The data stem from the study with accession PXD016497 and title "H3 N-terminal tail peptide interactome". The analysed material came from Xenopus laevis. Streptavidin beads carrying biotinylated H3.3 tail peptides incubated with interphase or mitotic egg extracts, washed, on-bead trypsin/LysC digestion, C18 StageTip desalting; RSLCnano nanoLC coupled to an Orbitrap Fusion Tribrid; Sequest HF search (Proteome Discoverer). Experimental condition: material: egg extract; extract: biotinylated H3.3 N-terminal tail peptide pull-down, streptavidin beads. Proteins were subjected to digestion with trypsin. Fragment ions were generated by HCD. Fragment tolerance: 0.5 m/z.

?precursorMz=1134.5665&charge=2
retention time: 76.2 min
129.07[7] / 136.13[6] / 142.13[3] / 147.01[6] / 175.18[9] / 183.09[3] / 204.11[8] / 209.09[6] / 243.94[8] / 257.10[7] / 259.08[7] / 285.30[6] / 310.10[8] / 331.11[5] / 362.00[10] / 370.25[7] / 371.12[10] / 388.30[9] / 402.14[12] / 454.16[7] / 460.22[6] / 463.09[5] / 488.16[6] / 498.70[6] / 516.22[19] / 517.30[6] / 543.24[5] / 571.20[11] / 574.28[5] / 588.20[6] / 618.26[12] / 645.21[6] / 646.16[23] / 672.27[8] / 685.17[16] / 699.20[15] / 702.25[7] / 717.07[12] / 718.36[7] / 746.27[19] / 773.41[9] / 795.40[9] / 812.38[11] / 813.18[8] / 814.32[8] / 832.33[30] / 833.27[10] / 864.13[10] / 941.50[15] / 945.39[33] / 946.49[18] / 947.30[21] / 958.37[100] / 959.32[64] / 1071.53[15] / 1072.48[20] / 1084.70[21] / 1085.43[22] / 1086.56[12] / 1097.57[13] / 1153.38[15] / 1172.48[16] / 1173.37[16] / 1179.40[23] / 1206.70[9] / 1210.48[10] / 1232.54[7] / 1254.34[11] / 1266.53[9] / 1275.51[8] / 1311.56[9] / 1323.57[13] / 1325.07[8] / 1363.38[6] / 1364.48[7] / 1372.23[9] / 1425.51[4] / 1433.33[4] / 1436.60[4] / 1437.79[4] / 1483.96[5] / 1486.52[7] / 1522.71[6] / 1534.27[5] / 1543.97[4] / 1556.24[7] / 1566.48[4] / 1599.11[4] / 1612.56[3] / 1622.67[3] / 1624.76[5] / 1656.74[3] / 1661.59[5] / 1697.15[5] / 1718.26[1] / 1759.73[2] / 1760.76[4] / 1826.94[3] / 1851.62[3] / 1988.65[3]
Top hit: LFTFHADIC(triox)TLPDTEKQIK
Est. probability: 0.90
Also possible: none
Mods: trioxidation on C9; Chemical formula: C101H158N24O33S; Calculated monoisotopic mass: 2267.1144 Da; Error: +1.8 ppm; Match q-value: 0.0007; Protein match: Albumin (ALB, P02769); Position in protein: 529-547
Explained peaks:
y1-H2O+ 129.07
y1+ 147.01
b3+ 362.00
y3-H2O+ 370.25
y3-NH3+ 371.12
y3+ 388.30
y4+ 516.22
y4+ isotope 517.30
a5+ 618.26
y5+ 645.21
b5+ 646.16
b6-H2O+ 699.20
y6+ 746.27
b14++ or y14++ 812.38
b7+ 832.33
b7+ isotope 833.27
b8+ 945.39
b8+ isotope 946.49
y8+ 958.37
y8+ isotope 959.32
y9+ 1071.53
y10+ 1172.48
b10-H2O+ 1179.40
y11+ 1323.57
y12+ 1436.60
b13+ 1522.71
y14+ 1622.67
y15+ 1759.73